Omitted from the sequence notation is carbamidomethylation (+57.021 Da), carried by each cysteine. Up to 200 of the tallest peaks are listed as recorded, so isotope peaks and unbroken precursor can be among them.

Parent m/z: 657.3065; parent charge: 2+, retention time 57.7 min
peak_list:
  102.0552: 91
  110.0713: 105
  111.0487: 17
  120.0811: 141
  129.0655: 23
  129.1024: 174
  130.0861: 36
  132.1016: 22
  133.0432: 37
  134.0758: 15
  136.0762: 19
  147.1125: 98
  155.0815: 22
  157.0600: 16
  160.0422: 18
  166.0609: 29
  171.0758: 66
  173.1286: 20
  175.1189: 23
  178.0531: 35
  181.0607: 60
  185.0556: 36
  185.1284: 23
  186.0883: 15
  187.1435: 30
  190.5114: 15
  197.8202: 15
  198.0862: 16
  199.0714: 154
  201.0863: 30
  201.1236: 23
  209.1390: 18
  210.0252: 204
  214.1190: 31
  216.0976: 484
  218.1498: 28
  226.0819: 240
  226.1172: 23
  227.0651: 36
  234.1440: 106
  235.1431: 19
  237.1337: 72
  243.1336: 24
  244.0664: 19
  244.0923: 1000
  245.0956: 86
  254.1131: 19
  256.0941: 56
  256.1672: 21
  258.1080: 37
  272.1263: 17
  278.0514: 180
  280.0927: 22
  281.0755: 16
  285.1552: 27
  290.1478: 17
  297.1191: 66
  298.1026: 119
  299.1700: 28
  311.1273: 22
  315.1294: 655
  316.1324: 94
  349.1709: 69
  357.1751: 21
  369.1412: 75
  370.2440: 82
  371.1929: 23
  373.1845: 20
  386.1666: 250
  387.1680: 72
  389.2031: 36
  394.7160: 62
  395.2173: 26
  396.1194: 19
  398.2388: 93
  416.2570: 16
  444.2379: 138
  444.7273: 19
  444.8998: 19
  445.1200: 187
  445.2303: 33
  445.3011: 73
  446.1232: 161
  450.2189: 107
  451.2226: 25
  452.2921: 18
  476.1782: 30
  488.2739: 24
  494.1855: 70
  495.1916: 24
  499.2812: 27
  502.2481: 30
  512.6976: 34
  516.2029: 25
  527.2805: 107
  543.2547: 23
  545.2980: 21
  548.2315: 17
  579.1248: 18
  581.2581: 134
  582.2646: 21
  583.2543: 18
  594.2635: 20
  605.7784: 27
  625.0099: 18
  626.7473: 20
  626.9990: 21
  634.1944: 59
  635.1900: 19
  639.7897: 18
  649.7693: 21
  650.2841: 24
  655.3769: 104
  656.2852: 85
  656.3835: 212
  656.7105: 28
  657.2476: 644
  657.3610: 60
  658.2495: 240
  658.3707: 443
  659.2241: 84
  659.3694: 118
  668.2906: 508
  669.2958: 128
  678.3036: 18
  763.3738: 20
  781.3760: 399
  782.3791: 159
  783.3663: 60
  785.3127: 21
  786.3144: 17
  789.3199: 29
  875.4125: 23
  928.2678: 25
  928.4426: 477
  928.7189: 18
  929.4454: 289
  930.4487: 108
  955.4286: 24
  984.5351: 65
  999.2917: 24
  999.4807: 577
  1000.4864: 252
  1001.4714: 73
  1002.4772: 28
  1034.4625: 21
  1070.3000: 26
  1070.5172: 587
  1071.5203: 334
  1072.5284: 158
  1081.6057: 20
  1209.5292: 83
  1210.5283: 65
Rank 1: NEAAFLSMTDSK
Confidence: 0.99
Mods: none | Elemental formula: C55H88N14O21S | Theoretical neutral mass: 1312.5969 Da | Cleavages seen: 10 of 11 | Source protein: Pulmonary surfactant-associated protein D (SFTPD, P35247)
Fragment matches:
mz,ion
147.1125,y(1)
234.1440,y(2)
349.1709,y(3)
450.2189,y(4)
581.2581,y(5)
668.2906,y(6)
781.3760,y(7)
928.4426,y(8)
999.4807,y(9)
1070.5172,y(10)
244.0923,b(2)
315.1294,b(3)
386.1666,b(4)
129.1024,y(1)-H2O
130.0861,y(1)-NH3
650.2841,y(6)-H2O
226.0819,b(2)-H2O
227.0651,b(2)-NH3
297.1191,b(3)-H2O
298.1026,b(3)-NH3
369.1412,b(4)-NH3
516.2029,b(5)-NH3
216.0976,a(2)
173.1286,internal LS-CO
201.0863,internal EA
201.1236,internal LS
290.1478,internal AAF
102.0552,imm(E)
120.0811,imm(F)
245.0956,b(2) isotope
316.1324,b(3) isotope
387.1680,b(4) isotope
451.2226,y(4) isotope
582.2646,y(5) isotope
669.2958,y(6) isotope
782.3791,y(7) isotope
929.4454,y(8) isotope
930.4487,y(8) 2nd isotope
1000.4864,y(9) isotope
1071.5203,y(10) isotope
1072.5284,y(10) 2nd isotope

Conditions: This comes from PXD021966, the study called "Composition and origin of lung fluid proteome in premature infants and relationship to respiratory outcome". Organism: Homo sapiens. Experimental condition: material: tracheal aspirate; clinical group: intubated premature infant with lung injury. Digestion of the proteins employed trypsin. Fragmentation by HCD; spectra measured on Q Exactive.